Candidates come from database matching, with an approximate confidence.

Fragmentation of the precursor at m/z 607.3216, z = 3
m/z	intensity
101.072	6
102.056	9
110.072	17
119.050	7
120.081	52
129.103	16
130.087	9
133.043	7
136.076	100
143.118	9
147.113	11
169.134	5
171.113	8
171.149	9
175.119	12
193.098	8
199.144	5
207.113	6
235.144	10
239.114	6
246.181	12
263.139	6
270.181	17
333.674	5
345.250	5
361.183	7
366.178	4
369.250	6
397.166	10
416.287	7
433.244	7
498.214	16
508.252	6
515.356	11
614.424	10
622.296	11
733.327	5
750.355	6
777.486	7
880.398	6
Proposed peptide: C[+57.0215]VHTPVEGYYVVAVVK, probability 99%
PTMs: carbamidomethylation on C1
Precursor error: +5.0 ppm
Explained intensity: 71%
Cleavages seen: 10 of 15
Observed mass: 1818.943 Da
Order taken from the database: C1-H3, P5-G8
Peak identities:
101.072	6	?
102.056	9	imm(E)
110.072	17	imm(H)
119.050	7	?
120.081	52	?
129.103	16	y1-H2O
130.087	9	y1-NH3
133.043	7	a1
136.076	100	imm(Y)
143.118	9	int. VA-CO
147.113	11	y1
169.134	5	?
171.113	8	int. VA
171.149	9	int. VV-CO
175.119	12	?
193.098	8	?
199.144	5	int. VV
207.113	6	?
235.144	10	int. YV-CO
239.114	6	int. HT
246.181	12	y2
263.139	6	int. YV
270.181	17	int. VVA
333.674	5	?
345.250	5	y3
361.183	7	?
366.178	4	?
369.250	6	int. VVAV
397.166	10	b3
416.287	7	y4
433.244	7	int. YVVA
498.214	16	b4
508.252	6	?
515.356	11	y5
614.424	10	y6
622.296	11	?
733.327	5	?
750.355	6	?
777.486	7	y7
880.398	6	b8

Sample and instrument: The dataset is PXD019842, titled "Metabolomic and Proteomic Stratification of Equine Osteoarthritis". The sample was taken from Equus caballus. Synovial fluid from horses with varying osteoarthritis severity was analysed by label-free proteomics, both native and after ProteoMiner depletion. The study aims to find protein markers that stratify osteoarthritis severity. Sample details: material: synovial fluid; extract: native (no depletion). The protein sample was treated with trypsin for digestion. Spectra from Q Exactive.